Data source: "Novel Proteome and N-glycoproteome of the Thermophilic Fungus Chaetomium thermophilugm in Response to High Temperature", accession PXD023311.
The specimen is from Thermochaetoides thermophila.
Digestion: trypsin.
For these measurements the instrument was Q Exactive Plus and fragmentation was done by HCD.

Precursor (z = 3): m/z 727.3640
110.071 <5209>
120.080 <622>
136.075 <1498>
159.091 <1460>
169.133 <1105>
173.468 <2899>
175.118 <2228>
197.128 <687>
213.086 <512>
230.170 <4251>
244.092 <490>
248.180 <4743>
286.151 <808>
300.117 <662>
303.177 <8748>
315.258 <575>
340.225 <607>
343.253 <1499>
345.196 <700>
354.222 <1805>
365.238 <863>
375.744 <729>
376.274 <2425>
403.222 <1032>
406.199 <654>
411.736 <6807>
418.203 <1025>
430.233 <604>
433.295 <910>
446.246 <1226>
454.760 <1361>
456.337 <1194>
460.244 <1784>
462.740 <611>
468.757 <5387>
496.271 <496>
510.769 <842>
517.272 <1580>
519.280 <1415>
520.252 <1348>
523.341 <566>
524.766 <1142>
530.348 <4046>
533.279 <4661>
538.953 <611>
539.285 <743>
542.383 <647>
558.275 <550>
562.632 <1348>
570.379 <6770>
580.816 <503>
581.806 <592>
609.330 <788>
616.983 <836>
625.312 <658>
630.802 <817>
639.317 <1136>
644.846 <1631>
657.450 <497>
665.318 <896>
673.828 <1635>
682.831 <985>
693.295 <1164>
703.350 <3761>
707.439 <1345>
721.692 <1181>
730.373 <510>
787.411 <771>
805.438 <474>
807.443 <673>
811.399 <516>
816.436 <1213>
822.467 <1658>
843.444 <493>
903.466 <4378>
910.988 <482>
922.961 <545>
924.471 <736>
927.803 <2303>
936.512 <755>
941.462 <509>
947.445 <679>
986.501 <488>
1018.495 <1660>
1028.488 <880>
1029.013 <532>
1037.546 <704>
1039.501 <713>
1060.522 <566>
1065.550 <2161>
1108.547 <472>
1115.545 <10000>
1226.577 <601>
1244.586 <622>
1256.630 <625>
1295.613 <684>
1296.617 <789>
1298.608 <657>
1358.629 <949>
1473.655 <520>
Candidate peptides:
1. [TMT6plex]-IINHDNEPDSLWVDQR, 90%
Mods: a TMT 6/10/11-plex tag on the N-terminus | Formula: C92[13C]4H147N26[15N]O31 | Mass error: -7.3 ppm | Cleavages seen: 15 of 15 | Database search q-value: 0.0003 | Source protein: DUF7728 domain-containing protein (CTHT_0013030, G0S1B7) | Location: 102-117 | Species: Chaetomium thermophilum | Neutral mass: 2179.070 Da
Ions assigned:
ion	m/z
y9	1115.545
y2	303.177
b5^2	411.736
b3	570.379
b6^2	468.757
immonium H	110.071
b7^2	533.279
y7	903.466
intact tag	230.170
y5	703.350
y1	175.118
b7	1065.550
b4^2	354.222
b6-17^2	460.244
y8	1018.495
b5	822.467
b10-18^2	673.828
y4	517.272
b1	343.253
immonium W	159.091
b4	707.439
y6	816.436
b2	456.337
p-17^3	721.692
b7-17^2	524.766
b9^2	639.317
b5-17^2	403.222
y3	418.203
b10^2	682.831
y11	1358.629
b9-17^2	630.802
y2-17	286.151
b6	936.512
internal PDS	300.117
a3	542.383
y10	1244.586
y10-18	1226.577
b8^2	581.806
a1	315.258
y9^2	558.275
y12	1473.655
internal PD	213.086
b11-18^2	730.373
internal NE	244.092
b5-17	805.438